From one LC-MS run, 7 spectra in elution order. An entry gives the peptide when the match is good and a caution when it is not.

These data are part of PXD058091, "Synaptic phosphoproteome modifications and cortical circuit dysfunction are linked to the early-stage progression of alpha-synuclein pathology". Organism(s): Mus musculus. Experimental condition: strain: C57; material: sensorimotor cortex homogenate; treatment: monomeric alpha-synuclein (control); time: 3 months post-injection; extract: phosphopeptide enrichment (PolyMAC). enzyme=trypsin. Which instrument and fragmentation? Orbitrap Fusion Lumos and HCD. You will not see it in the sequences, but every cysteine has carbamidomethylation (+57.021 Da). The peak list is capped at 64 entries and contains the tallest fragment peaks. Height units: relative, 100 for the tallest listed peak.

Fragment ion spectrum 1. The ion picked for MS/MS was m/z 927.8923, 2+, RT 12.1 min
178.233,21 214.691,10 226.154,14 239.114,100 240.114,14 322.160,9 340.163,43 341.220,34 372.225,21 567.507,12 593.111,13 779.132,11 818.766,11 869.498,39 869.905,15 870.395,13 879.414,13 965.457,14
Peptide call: THTPS(ph)PTSPKSNS(ph)PQK via the M+1 peak [15%]; else THTPSPTS(ph)PKSNS(ph)PQK via the M+1 peak [15%]
Positional isomers that this scan does not fully resolve.
Peaks accounted for (first sequence):
178.233,21(?) 214.691,10(?) 226.154,14(PK internal) 239.114,100(b_2) 240.114,14(?) 322.160,9(?) 340.163,43(b_3) 341.220,34(?) 372.225,21(y_3) 567.507,12(?) 593.111,13(?) 779.132,11(?) 818.766,11(?) 869.498,39(?) 869.905,15(?) 870.395,13(?) 879.414,13(?) 965.457,14(y_8)

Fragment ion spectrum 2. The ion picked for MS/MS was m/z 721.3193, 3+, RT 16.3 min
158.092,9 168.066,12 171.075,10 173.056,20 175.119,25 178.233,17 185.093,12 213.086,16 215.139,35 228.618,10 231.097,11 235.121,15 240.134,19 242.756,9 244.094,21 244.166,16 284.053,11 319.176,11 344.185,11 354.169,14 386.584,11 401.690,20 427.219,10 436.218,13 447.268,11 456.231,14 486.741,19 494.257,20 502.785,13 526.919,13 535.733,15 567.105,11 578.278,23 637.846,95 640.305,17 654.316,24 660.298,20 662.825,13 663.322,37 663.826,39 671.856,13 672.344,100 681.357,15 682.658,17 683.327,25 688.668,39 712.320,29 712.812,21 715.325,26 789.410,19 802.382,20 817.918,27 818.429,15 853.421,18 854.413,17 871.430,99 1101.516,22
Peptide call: DSLS(ph)THTSPSQSPNSVHGSR via the M+1 peak [20%]; else DSLSTHTS(ph)PSQSPNSVHGSR via the M+1 peak [15%]; else DS(ph)LSTHTSPSQSPNSVHGSR via the M+1 peak [10%]; else DSLSTHTSPSQS(ph)PNSVHGSR via the M+1 peak [10%]
Positional isomers that this scan does not fully resolve.
Peaks accounted for (first sequence):
158.092,9(y_1-NH3) 168.066,12(?) 171.075,10(?) 173.056,20(?) 175.119,25(y_1) 178.233,17(?) 185.093,12(?) 213.086,16(?) 215.139,35(?) 228.618,10(y_4^2) 231.097,11(?) 235.121,15(?) 240.134,19(?) 242.756,9(?) 244.094,21(?) 244.166,16(?) 284.053,11(?) 319.176,11(y_3) 344.185,11(?) 354.169,14(?) 386.584,11(?) 401.690,20(?) 427.219,10(y_8^2) 436.218,13(?) 447.268,11(?) 456.231,14(y_4) 486.741,19(?) 494.257,20(?) 502.785,13(?) 526.919,13(?) 535.733,15(?) 567.105,11(?) 578.278,23(y_11^2) 637.846,95(?) 640.305,17(?) 654.316,24(?) 660.298,20(?) 662.825,13(?) 663.322,37(?) 663.826,39(?) 671.856,13(?) 672.344,100(?) 681.357,15(?) 682.658,17(?) 683.327,25(?) 688.668,39(?) 712.320,29(y_14-NH3^2) 712.812,21(?) 715.325,26(?) 789.410,19(?) 802.382,20(?) 817.918,27(?) 818.429,15(?) 853.421,18(y_8) 854.413,17(?) 871.430,99(?) 1101.516,22(?)

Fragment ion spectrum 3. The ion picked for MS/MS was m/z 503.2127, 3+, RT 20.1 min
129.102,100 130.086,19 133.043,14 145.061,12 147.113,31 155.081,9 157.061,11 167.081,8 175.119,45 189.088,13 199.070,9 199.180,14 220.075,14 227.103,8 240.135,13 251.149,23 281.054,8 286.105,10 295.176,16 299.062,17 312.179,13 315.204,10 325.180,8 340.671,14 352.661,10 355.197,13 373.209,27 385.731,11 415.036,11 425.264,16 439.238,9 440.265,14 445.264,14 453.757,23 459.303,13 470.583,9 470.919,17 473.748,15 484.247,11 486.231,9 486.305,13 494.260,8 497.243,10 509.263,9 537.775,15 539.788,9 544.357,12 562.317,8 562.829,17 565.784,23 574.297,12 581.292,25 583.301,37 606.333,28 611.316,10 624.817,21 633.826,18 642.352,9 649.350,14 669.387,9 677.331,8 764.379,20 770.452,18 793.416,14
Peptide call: CSSGAS(ph)LDSHLHR via the M+1 peak [98%]
Peaks accounted for:
129.102,100(?) 130.086,19(?) 133.043,14(a_1) 145.061,12(?) 147.113,31(?) 155.081,9(?) 157.061,11(?) 167.081,8(?) 175.119,45(y_1) 189.088,13(?) 199.070,9(?) 199.180,14(?) 220.075,14(a_2) 227.103,8(?) 240.135,13(?) 251.149,23(?) 281.054,8(?) 286.105,10(?) 295.176,16(?) 299.062,17(?) 312.179,13(y_2) 315.204,10(?) 325.180,8(y_5^2) 340.671,14(?) 352.661,10(?) 355.197,13(?) 373.209,27(?) 385.731,11(?) 415.036,11(?) 425.264,16(y_3) 439.238,9(y_7^2) 440.265,14(?) 445.264,14(?) 453.757,23(?) 459.303,13(?) 470.583,9(?) 470.919,17(?) 473.748,15(y_8-H3PO4^2) 484.247,11(?) 486.231,9(?) 486.305,13(?) 494.260,8(?) 497.243,10(?) 509.263,9(y_9-H3PO4^2) 537.775,15(y_10-H3PO4^2) 539.788,9(?) 544.357,12(?) 562.317,8(y_4) 562.829,17(?) 565.784,23(?) 574.297,12(?) 581.292,25(y_11-H3PO4^2) 583.301,37(?) 606.333,28(?) 611.316,10(?) 624.817,21(y_12-H3PO4^2) 633.826,18(?) 642.352,9(?) 649.350,14(y_5) 669.387,9(?) 677.331,8(?) 764.379,20(y_6) 770.452,18(?) 793.416,14(?)

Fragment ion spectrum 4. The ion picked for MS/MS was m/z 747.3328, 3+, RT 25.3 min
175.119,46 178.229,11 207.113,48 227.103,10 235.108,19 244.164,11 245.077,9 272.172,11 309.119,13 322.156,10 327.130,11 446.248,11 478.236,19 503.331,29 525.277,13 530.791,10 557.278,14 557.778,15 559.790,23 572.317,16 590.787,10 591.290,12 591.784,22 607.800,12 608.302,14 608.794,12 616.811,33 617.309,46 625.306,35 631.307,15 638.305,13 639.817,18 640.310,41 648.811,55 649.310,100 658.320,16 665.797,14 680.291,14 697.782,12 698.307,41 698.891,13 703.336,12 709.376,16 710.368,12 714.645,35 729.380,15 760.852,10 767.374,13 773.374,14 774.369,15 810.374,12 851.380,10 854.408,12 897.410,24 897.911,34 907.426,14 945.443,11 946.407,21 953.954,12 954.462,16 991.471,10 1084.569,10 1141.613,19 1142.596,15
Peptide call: SFISSS(ph)PSSPSRAQDHESPR via the M+1 peak [50%]; else SFISSSPSS(ph)PSRAQDHESPR via the M+1 peak [20%]; else SFISSSPS(ph)SPSRAQDHESPR via the M+1 peak [10%]
Positional isomers that this scan does not fully resolve.
Peaks accounted for (first sequence):
175.119,46(y_1) 178.229,11(?) 207.113,48(a_2) 227.103,10(?) 235.108,19(b_2) 244.164,11(?) 245.077,9(?) 272.172,11(y_2) 309.119,13(?) 322.156,10(?) 327.130,11(?) 446.248,11(?) 478.236,19(?) 503.331,29(?) 525.277,13(?) 530.791,10(?) 557.278,14(?) 557.778,15(?) 559.790,23(?) 572.317,16(?) 590.787,10(?) 591.290,12(?) 591.784,22(y_10^2) 607.800,12(?) 608.302,14(?) 608.794,12(?) 616.811,33(?) 617.309,46(?) 625.306,35(y_5) 631.307,15(y_11-H2O^2) 638.305,13(?) 639.817,18(?) 640.310,41(y_11^2) 648.811,55(?) 649.310,100(?) 658.320,16(?) 665.797,14(?) 680.291,14(?) 697.782,12(?) 698.307,41(?) 698.891,13(?) 703.336,12(?) 709.376,16(?) 710.368,12(?) 714.645,35(?) 729.380,15(?) 760.852,10(?) 767.374,13(?) 773.374,14(?) 774.369,15(?) 810.374,12(y_15-H3PO4^2) 851.380,10(?) 854.408,12(?) 897.410,24(y_17-H3PO4^2) 897.911,34(y_17-H3PO4^2 isotope) 907.426,14(?) 945.443,11(?) 946.407,21(y_17^2) 953.954,12(y_18-H3PO4^2) 954.462,16(y_18-H3PO4^2 isotope) 991.471,10(?) 1084.569,10(?) 1141.613,19(?) 1142.596,15(?)

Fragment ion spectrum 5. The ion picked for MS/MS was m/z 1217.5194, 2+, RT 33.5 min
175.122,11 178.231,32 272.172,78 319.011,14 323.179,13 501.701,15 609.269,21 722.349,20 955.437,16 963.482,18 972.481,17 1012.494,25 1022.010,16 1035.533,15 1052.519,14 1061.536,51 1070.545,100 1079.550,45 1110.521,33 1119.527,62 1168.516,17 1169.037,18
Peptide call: VDHGAEIITQS(ph)PSRSS(ph)VAS(ph)PR [10%]; else VDHGAEIITQS(ph)PSRS(ph)SVAS(ph)PR [10%]; else VDHGAEIITQS(ph)PS(ph)RSSVAS(ph)PR [10%]; else VDHGAEIIT(ph)QS(ph)PSRSSVAS(ph)PR [5%]
Positional isomers that this scan does not fully resolve.
Peaks accounted for (first sequence):
175.122,11(y_1) 178.231,32(?) 272.172,78(y_2) 319.011,14(?) 323.179,13(?) 501.701,15(?) 609.269,21(b_6) 722.349,20(b_7) 955.437,16(?) 963.482,18(?) 972.481,17(?) 1012.494,25(?) 1022.010,16(?) 1035.533,15(?) 1052.519,14(?) 1061.536,51(?) 1070.545,100(?) 1079.550,45(?) 1110.521,33(?) 1119.527,62(?) 1168.516,17(parent-H3PO4^2) 1169.037,18(?)

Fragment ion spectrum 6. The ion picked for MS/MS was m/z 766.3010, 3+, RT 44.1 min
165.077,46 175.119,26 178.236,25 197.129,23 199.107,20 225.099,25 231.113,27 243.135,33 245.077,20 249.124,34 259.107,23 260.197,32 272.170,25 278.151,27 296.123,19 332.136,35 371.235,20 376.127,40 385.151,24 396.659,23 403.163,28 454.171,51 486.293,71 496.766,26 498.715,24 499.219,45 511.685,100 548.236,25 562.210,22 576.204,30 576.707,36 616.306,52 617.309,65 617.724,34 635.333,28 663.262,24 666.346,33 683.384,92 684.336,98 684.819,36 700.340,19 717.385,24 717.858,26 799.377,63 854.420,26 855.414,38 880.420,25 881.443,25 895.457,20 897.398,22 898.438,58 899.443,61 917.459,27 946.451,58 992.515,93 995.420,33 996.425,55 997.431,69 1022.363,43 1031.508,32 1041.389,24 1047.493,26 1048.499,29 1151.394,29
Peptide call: HSWHDEDDETFDES(ph)PELK via the M+1 peak [95%]
Peaks accounted for:
165.077,46(?) 175.119,26(?) 178.236,25(?) 197.129,23(?) 199.107,20(?) 225.099,25(b_2) 231.113,27(?) 243.135,33(?) 245.077,20(?) 249.124,34(?) 259.107,23(?) 260.197,32(y_2) 272.170,25(?) 278.151,27(?) 296.123,19(?) 332.136,35(b_5^2) 371.235,20(?) 376.127,40(?) 385.151,24(?) 396.659,23(b_6^2) 403.163,28(?) 454.171,51(b_7^2) 486.293,71(y_4) 496.766,26(?) 498.715,24(?) 499.219,45(?) 511.685,100(b_8^2) 548.236,25(b_4) 562.210,22(?) 576.204,30(b_9^2) 576.707,36(b_9^2 isotope) 616.306,52(?) 617.309,65(?) 617.724,34(b_10-H2O^2) 635.333,28(?) 663.262,24(b_5) 666.346,33(?) 683.384,92(?) 684.336,98(?) 684.819,36(?) 700.340,19(?) 717.385,24(?) 717.858,26(?) 799.377,63(y_7-H3PO4) 854.420,26(?) 855.414,38(?) 880.420,25(?) 881.443,25(?) 895.457,20(?) 897.398,22(?) 898.438,58(?) 899.443,61(?) 917.459,27(?) 946.451,58(y_8-H3PO4) 992.515,93(?) 995.420,33(?) 996.425,55(?) 997.431,69(?) 1022.363,43(b_8) 1031.508,32(?) 1041.389,24(?) 1047.493,26(y_9-H3PO4) 1048.499,29(y_9-H3PO4 isotope) 1151.394,29(b_9)

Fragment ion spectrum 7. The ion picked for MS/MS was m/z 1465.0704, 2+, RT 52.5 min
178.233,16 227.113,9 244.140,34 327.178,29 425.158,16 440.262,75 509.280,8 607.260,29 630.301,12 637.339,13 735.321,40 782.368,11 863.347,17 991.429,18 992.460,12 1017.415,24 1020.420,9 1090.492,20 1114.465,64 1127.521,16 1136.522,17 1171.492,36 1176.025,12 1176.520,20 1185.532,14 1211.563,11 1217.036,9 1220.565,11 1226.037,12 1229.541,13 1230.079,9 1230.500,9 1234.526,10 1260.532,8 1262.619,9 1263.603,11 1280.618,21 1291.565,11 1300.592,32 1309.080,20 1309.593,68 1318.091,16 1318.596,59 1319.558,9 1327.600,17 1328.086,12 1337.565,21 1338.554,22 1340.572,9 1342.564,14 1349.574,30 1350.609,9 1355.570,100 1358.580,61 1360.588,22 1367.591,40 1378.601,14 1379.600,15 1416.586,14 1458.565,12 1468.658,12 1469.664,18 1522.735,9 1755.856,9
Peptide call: S(ph)RTLS(ph)QSSESGT(ph)LPSGPPGHTMEVSC [30%]; else S(ph)RTLS(ph)QSS(ph)ESGTLPSGPPGHTMEVSC [5%]; else S(ph)RTLS(ph)QSSES(ph)GTLPSGPPGHTMEVSC [5%]; else SRT(ph)LS(ph)QSSESGT(ph)LPSGPPGHTMEVSC [5%]
Positional isomers that this scan does not fully resolve.
Peaks accounted for (first sequence):
178.233,16(?) 227.113,9(?) 244.140,34(?) 327.178,29(b_3-H3PO4) 425.158,16(b_3) 440.262,75(b_4-H3PO4) 509.280,8(?) 607.260,29(b_5-H3PO4) 630.301,12(?) 637.339,13(?) 735.321,40(b_6-H3PO4) 782.368,11(?) 863.347,17(y_7) 991.429,18(?) 992.460,12(?) 1017.415,24(y_9) 1020.420,9(?) 1090.492,20(?) 1114.465,64(y_10) 1127.521,16(?) 1136.522,17(?) 1171.492,36(y_11) 1176.025,12(?) 1176.520,20(?) 1185.532,14(?) 1211.563,11(?) 1217.036,9(?) 1220.565,11(?) 1226.037,12(?) 1229.541,13(?) 1230.079,9(?) 1230.500,9(?) 1234.526,10(?) 1260.532,8(?) 1262.619,9(?) 1263.603,11(?) 1280.618,21(?) 1291.565,11(?) 1300.592,32(?) 1309.080,20(?) 1309.593,68(?) 1318.091,16(?) 1318.596,59(?) 1319.558,9(?) 1327.600,17(?) 1328.086,12(?) 1337.565,21(y_13-H2O) 1338.554,22(?) 1340.572,9(?) 1342.564,14(?) 1349.574,30(?) 1350.609,9(?) 1355.570,100(y_13) 1358.580,61(?) 1360.588,22(?) 1367.591,40(?) 1378.601,14(?) 1379.600,15(?) 1416.586,14(?) 1458.565,12(?) 1468.658,12(y_14) 1469.664,18(y_14 isotope) 1522.735,9(?) 1755.856,9(?)